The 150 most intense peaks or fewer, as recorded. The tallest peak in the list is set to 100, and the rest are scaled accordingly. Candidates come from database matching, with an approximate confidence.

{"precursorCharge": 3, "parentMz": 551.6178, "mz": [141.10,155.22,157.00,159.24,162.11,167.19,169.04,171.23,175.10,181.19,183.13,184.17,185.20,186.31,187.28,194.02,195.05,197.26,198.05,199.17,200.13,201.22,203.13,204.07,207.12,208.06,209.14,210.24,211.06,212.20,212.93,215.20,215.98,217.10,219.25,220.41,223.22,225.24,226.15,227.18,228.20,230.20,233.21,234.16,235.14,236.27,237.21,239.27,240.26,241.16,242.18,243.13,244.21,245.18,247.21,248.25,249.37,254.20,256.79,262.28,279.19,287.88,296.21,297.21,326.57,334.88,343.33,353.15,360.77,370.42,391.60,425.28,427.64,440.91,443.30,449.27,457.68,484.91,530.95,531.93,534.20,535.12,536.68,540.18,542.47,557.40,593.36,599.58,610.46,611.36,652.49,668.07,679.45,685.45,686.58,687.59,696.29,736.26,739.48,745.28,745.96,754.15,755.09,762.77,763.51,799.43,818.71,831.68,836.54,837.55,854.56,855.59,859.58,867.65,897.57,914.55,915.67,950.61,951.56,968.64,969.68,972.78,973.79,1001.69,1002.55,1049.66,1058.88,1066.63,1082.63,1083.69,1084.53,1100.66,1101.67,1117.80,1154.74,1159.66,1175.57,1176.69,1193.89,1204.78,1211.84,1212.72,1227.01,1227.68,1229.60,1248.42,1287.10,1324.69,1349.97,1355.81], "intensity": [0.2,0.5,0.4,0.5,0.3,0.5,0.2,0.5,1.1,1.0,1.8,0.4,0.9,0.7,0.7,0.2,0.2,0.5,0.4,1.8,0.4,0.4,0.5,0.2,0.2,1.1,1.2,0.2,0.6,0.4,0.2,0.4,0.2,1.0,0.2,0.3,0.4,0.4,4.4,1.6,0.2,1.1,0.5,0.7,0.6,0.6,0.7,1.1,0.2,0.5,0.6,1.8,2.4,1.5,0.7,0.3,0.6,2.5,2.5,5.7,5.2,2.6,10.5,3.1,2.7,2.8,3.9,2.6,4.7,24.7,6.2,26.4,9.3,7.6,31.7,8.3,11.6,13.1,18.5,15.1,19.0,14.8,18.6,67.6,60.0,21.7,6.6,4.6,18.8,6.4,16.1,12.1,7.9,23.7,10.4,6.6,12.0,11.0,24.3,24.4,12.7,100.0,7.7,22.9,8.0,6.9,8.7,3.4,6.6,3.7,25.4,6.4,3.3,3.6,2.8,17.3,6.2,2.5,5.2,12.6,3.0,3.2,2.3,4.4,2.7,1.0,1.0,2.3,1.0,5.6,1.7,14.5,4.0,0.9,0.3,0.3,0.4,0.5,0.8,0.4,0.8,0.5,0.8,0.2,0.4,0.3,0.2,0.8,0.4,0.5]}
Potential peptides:
1) (+26.02)-RLFNQNDSVKYDK | fairly high, 85%
2) something else | very low, 15%
PTMs: an acetaldehyde adduct on the N-terminus | Calculated monoisotopic mass: 1651.8318 Da | Explained intensity: 50% | Bonds covered: 12 of 12 | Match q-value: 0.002 | From protein: 5-methyltetrahydropteroyltriglutamate--homocysteine methyltransferase (metE, A6QE38) | Protein positions: 356-368 | Taxon: Staphylococcus aureus | Order not shown by the fragments: none
Assignments:
* 244.21 = y2-H2O
* 262.28 = y2
* 296.21 = b2
* 343.33 = b5(2+)
* 370.42 = y6(2+)
* 425.28 = y3
* 427.64 = y7(2+)
* 443.30 = b3
* 457.68 = b7(2+)
* 484.91 = y8(2+)
* 557.40 = b4
* 652.49 = y5
* 679.45 = y11(2+)
* 685.45 = b5
* 686.58 = b5 isotope
* 696.29 = b11(2+)
* 736.26 = y12(2+)
* 739.48 = y6
* 754.15 = b12(2+)
* 799.43 = b6
* 836.54 = y7-H2O
* 837.55 = y7-H2O isotope
* 854.56 = y7
* 855.59 = y7 isotope
* 914.55 = b7
* 915.67 = b7 isotope
* 951.56 = y8-NH3
* 968.64 = y8
* 969.68 = y8 isotope
* 1001.69 = b8
* 1002.55 = b8 isotope
* 1100.66 = b9
* 1101.67 = b9 isotope

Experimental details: Sampled organism(s): Staphylococcus aureus subsp. aureus str. Newman. Peptides were produced with trypsin as the protease. Fragment masses are of low resolution, good to about 0.5 m/z.